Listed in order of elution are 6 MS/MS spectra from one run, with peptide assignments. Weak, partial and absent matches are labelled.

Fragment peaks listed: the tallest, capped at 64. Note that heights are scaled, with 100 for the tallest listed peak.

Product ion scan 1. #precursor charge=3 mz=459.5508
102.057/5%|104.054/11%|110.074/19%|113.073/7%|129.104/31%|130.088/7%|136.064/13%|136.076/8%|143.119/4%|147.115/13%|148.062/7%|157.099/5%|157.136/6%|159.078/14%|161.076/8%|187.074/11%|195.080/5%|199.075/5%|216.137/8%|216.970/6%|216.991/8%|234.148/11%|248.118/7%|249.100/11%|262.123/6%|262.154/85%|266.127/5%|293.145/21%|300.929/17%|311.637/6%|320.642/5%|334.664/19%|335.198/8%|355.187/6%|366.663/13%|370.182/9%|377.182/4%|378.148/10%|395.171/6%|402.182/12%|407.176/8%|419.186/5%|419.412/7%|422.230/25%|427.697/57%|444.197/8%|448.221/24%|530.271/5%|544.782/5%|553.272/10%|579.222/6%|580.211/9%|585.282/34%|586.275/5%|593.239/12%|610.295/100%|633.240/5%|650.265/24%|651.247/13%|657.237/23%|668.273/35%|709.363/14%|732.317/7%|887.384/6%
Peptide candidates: {"QHESN(deam)AVGMSTSK": "90%"}
Modifications: deamidation on N5; Elemental formula: C54H89N17O23S; Mass error: +19.4 ppm; Cleavages seen: 10 of 12
Fragment matches:
102.057: E immonium
104.054: M immonium
110.074: H immonium
129.104: y1-H2O
130.088: y1-NH3
147.115: y1
157.099: internal VG
159.078: internal N(deam)A-CO
187.074: internal N(deam)A
216.137: y2-H2O
234.148: y2
248.118: b2-H2O
249.100: b2-NH3
266.127: b2
335.198: y3
355.187: y7++
378.148: b3-NH3
395.171: b3
422.230: y4
448.221: y9++
553.272: y5
579.222: b5-H2O
580.211: b5-NH3
610.295: y6
650.265: b6-H2O
651.247: b6-NH3
668.273: b6
709.363: y7

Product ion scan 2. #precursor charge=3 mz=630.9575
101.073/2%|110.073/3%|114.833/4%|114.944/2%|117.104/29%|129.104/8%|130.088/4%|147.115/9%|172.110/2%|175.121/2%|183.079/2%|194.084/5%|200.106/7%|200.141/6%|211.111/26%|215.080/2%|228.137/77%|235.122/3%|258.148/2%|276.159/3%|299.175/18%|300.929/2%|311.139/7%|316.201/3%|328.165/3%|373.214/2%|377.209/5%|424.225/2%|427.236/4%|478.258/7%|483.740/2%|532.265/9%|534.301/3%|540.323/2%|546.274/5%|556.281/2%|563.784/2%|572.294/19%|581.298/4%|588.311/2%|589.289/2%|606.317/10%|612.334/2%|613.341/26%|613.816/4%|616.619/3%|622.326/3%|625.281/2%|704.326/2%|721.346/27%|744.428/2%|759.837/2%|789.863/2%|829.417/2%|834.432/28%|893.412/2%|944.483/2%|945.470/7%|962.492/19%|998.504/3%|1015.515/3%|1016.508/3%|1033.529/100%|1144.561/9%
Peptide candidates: {"(carb)-GNVC(cam)HHHLDYQNPEK": "40%"}
Fragment matches:
101.073: Q immonium
110.073: H immonium
129.104: y1-H2O
130.088: y1-NH3
147.115: y1
215.080: b2
258.148: y2-H2O
276.159: y2
373.214: y3
625.281: parent-NH3+++
893.412: y7

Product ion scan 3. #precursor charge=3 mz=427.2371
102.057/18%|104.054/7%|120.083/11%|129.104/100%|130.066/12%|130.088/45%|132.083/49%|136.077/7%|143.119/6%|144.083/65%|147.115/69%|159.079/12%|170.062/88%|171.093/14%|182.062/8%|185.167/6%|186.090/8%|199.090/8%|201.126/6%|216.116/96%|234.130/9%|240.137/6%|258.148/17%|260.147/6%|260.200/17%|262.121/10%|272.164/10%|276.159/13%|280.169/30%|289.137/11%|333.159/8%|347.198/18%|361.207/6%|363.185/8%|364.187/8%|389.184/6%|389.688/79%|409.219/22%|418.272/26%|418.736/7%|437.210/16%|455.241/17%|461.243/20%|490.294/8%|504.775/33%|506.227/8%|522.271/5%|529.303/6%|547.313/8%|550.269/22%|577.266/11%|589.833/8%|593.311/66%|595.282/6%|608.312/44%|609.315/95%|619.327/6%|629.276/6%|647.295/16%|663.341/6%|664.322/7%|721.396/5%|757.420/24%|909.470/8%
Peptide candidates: {"TGIVGMKPTYGR": "75%"}
Fragment matches:
104.054: M immonium
136.077: Y immonium
159.079: b2
272.164: b3
361.207: y6++
455.241: y8++
504.775: y9++
589.833: y11++
593.311: y5
721.396: y6
909.470: y8

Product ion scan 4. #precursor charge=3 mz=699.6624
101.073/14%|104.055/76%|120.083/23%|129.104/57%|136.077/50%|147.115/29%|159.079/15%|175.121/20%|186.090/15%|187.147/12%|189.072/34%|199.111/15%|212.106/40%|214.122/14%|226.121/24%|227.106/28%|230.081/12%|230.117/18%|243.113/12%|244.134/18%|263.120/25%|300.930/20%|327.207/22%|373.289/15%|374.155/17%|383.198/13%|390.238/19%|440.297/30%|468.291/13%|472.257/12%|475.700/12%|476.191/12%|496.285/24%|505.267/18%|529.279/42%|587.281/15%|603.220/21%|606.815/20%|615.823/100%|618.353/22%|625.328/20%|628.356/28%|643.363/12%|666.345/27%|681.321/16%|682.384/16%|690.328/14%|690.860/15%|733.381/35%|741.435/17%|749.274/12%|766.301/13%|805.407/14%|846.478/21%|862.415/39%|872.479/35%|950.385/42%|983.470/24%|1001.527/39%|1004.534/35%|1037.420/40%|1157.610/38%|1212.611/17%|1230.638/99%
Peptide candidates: {"MGGQNN(deam)YTPEGTLDIDKDK": "70%", "MGGQN(deam)NYTPEGTLDIDKDK": "30%"}
These differ only in where the modification sits.
Fragment matches under the best match:
101.073: Q immonium
104.055: M immonium
129.104: y1-H2O
136.077: Y immonium
147.115: y1
159.079: internal GT
186.090: internal GQ
189.072: b2
199.111: internal TP
227.106: internal PE
230.081: internal NN(deam)
243.113: internal QN
244.134: y2-H2O
374.155: b4
390.238: y3
505.267: y4
603.220: b6
606.815: y11-H2O++
615.823: y11++
618.353: y5
666.345: y12++
733.381: y6
749.274: b7-NH3
766.301: b7
846.478: y7
862.415: y15++
983.470: y18++
1004.534: y9
1212.611: y11-H2O
1230.638: y11

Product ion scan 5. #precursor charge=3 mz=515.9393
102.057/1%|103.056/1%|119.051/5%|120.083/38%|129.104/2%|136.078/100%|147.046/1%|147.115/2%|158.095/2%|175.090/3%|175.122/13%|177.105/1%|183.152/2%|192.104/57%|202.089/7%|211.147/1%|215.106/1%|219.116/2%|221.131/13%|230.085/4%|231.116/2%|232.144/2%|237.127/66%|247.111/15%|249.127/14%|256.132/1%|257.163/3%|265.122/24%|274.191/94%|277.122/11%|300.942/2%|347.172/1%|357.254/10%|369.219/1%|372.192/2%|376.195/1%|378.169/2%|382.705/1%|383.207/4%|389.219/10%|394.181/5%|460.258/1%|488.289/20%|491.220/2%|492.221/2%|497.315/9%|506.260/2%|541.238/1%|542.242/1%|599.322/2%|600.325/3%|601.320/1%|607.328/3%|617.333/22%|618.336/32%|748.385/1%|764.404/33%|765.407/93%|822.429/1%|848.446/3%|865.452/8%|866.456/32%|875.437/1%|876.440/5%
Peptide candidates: {"TTM(ox)KYPSIFLDGR picked at isotope +1": "35%"}
Fragment matches:
120.083: F immonium
136.078: Y immonium
158.095: y1-NH3
175.122: y1
232.144: y2
347.172: y3
460.258: y4
607.328: y5

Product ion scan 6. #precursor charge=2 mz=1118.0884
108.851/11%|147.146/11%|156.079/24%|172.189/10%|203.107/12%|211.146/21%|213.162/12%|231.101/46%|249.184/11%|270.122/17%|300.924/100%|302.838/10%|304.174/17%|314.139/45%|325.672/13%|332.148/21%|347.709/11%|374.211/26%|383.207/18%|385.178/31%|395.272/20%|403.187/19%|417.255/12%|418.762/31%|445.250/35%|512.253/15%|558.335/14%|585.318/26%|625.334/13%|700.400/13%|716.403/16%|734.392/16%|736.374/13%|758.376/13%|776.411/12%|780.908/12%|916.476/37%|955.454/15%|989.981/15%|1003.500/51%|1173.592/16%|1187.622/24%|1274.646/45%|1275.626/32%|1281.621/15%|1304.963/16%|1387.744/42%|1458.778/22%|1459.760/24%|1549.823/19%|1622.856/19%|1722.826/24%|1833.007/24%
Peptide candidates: {"TETAPLYALSAISYQLELNH picked at isotope +1": "99%"}
Modifications: none; Elemental formula: C101H156N24O33; Cleavages seen: 13 of 19; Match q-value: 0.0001
Fragment matches:
156.079: y1
203.107: a2
211.146: internal PL
231.101: b2
270.122: y2
314.139: b3-H2O
332.148: b3
374.211: internal PLY
383.207: y3
385.178: b4-H2O
403.187: b4
445.250: internal APLY
512.253: y4
558.335: internal PLYAL
585.318: y10-H2O++
625.334: y5
736.374: y6-NH3
758.376: b7-H2O
916.476: y16++
1003.500: y8
1187.622: y10
1274.646: y11
1387.744: y12
1458.778: y13

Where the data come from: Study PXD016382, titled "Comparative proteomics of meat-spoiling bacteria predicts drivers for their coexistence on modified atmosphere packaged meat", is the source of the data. Cells lysed in 8 M urea by bead beating, reduced (DTT), alkylated (chloroacetamide), trypsin digested, desalted; nanoLC C18 50 min gradient on Q Exactive HF-X, DDA, HCD, positive mode, label-free quantification. Sample conditions: material: bacterial cells; medium: meat simulation medium; time: exponential growth phase. The enzyme used for digestion was trypsin. Which instrument and fragmentation? Q Exactive HF-X and HCD.